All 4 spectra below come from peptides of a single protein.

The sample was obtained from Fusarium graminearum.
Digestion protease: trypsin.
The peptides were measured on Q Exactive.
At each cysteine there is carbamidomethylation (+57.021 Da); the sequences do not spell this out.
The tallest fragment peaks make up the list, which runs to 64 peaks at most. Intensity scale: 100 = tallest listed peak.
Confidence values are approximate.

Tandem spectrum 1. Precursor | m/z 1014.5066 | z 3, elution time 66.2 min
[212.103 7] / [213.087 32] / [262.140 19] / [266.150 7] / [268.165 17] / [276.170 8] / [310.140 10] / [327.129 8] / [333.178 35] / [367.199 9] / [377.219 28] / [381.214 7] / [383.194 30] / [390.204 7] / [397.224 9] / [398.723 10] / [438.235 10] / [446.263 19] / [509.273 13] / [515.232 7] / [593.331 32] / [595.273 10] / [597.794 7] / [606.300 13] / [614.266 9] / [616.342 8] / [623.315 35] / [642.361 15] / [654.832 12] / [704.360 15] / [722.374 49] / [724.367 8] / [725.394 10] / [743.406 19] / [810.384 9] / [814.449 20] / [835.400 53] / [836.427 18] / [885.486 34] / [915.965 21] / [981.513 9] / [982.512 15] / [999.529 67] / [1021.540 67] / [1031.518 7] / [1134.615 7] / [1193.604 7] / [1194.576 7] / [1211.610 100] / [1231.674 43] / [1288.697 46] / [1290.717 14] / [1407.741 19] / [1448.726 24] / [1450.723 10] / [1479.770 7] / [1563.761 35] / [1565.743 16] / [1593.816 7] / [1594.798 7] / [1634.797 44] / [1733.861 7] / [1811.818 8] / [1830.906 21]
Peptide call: KFTPPATAANPDPVADCGPIWIEFLADK
P(correct): 99%
Assigned peaks:
262.140 y2
333.178 y3
446.263 y4
593.331 y5
722.374 y6
1021.540 y8
1134.615 y9
1231.674 y10
616.342 y10^2
1288.697 y11
1448.726 y12
1563.761 y13
1634.797 y14
1733.861 y15
1830.906 y16
915.965 y16^2
276.170 b2
377.219 b3
642.361 b6
743.406 b7
814.449 b8
885.486 b9
999.529 b10
1211.610 b12
606.300 b12^2
654.832 b13^2
1407.741 b14
704.360 b14^2
1593.816 b16
725.394 b7-H2O
398.723 b8-H2O^2
981.513 b10-H2O
982.512 b10-NH3
1193.604 b12-H2O
1194.576 b12-NH3
597.794 b12-NH3^2
212.103 internal NP
213.087 internal PD
266.150 internal PPA
268.165 internal PVA
310.140 internal PDP
327.129 internal NPD
367.199 internal TPPA
383.194 internal DPVA
390.204 internal IEF
397.224 internal PIW
438.235 internal PPATA
509.273 internal PPATAA
595.273 internal PDPVAD

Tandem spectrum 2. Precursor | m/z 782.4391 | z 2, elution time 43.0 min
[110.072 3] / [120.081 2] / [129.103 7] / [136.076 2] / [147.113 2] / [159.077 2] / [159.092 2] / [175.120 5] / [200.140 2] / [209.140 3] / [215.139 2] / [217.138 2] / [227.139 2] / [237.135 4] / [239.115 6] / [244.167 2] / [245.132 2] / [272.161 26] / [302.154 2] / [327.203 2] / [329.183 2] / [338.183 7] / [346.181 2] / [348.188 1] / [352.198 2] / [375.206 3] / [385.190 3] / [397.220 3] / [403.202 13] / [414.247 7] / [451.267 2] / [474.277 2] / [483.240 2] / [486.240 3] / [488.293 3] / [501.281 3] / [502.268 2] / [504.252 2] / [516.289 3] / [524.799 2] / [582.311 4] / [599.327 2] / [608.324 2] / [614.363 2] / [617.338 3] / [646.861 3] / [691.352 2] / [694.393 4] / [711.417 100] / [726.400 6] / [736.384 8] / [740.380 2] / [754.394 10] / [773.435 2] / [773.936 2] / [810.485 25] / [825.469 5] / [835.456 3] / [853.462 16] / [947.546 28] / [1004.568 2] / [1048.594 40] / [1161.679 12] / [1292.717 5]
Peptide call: TGIMITHVPLSPAAR
P(correct): 99%
Assigned peaks:
175.120 y1
414.247 y4
501.281 y5
614.363 y6
711.417 y7
810.485 y8
947.546 y9
474.277 y9^2
1048.594 y10
524.799 y10^2
1161.679 y11
1292.717 y12
646.861 y12^2
159.077 b2
272.161 b3
403.202 b4
516.289 b5
617.338 b6
754.394 b7
853.462 b8
397.220 y4-NH3
694.393 y7-NH3
385.190 b4-H2O
599.327 b6-H2O
736.384 b7-H2O
835.456 b8-H2O
244.167 a3
375.206 a4
488.293 a5
726.400 a7
825.469 a8
773.435 p-H2O^2
209.140 internal HV-CO
215.139 internal IT
217.138 internal IM-CO
237.135 internal HV
239.115 internal TH
245.132 internal IM
302.154 internal GIM
338.183 internal THV
346.181 internal MIT
352.198 internal ITH
451.267 internal ITHV
483.240 internal MITH
110.072 imm H
773.936 p-H2O^2 iso1

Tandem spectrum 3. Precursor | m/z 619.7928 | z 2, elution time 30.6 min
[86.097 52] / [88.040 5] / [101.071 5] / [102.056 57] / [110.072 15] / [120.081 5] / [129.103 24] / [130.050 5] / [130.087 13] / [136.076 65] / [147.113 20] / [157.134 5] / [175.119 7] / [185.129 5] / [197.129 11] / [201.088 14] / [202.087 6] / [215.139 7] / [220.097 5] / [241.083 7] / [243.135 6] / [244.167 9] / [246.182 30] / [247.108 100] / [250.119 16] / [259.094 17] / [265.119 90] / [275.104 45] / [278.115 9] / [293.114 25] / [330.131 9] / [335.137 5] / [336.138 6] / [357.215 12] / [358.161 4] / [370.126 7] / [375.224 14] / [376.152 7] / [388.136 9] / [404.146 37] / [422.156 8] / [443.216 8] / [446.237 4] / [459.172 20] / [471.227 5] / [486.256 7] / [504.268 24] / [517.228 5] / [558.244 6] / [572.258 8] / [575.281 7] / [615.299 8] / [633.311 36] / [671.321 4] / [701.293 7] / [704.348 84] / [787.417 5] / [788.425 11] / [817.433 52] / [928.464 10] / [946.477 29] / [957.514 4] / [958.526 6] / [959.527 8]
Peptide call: EYELAEEEVK
P(correct): 99%
Assigned peaks:
147.113 y1
246.182 y2
375.224 y3
504.268 y4
633.311 y5
704.348 y6
817.433 y7
946.477 y8
293.114 b2
422.156 b3
129.103 y1-H2O
130.087 y1-NH3
357.215 y3-H2O
486.256 y4-H2O
615.299 y5-H2O
928.464 y8-H2O
275.104 b2-H2O
404.146 b3-H2O
517.228 b4-H2O
102.056 a1
265.119 a2
157.134 internal LA-CO
185.129 internal LA
201.088 internal AE
215.139 internal EL-CO
241.083 internal EE-H2O
243.135 internal EL
259.094 internal EE
330.131 internal AEE
358.161 internal EEV
370.126 internal EEE-H2O
388.136 internal EEE
443.216 internal ELAE
459.172 internal AEEE
86.097 imm L/I
136.076 imm Y

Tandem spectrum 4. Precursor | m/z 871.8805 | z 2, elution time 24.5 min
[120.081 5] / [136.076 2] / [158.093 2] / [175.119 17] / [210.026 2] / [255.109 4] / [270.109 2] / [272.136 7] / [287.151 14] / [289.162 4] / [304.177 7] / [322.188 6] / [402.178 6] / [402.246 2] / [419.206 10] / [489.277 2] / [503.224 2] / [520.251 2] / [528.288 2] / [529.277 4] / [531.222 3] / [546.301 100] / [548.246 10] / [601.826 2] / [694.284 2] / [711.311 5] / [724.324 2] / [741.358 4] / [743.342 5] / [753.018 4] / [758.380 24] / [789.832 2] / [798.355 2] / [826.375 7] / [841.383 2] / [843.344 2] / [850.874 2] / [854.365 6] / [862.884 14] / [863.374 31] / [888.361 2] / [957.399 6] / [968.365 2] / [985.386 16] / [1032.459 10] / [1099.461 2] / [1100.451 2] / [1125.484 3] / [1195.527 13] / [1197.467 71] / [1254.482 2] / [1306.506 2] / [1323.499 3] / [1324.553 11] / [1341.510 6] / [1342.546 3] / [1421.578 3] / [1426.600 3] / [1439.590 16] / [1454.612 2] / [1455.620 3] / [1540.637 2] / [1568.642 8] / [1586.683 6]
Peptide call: FRDEYCNPDGSINR
P(correct): 99%
Assigned peaks:
175.119 y1
289.162 y2
402.246 y3
489.277 y4
546.301 y5
758.380 y7
1032.459 y9
1195.527 y10
1324.553 y11
1439.590 y12
798.355 y13^2
304.177 b2
419.206 b3
548.246 b4
711.311 b5
985.386 b7
1197.467 b9
1254.482 b10
1341.510 b11
1454.612 b12
1568.642 b13
158.093 y1-NH3
272.136 y2-NH3
528.288 y5-H2O
529.277 y5-NH3
741.358 y7-NH3
1421.578 y12-H2O
789.832 y13-NH3^2
287.151 b2-NH3
402.178 b3-NH3
531.222 b4-NH3
694.284 b5-NH3
968.365 b7-NH3
1323.499 b11-H2O
520.251 a4
1426.600 a12
862.884 p-H2O^2
863.374 p-NH3^2
270.109 internal PDG
120.081 imm F
136.076 imm Y
1455.620 b12 iso1

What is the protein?
DNA-directed RNA polymerases I, II, and III subunit RPABC1 (FUG_LOCUS462798, A0A2H3G3N8, Gibberella zeae).

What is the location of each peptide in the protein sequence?
EYELAEEEVK (33-42), FRDEYCNPDGSINR (48-61), KFTPPATAANPDPVADCGPIWIEFLADK (77-104), TGIMITHVPLSPAAR (125-139).

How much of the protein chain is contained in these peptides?
They cover 29% of the protein, 67 of its 234 residues.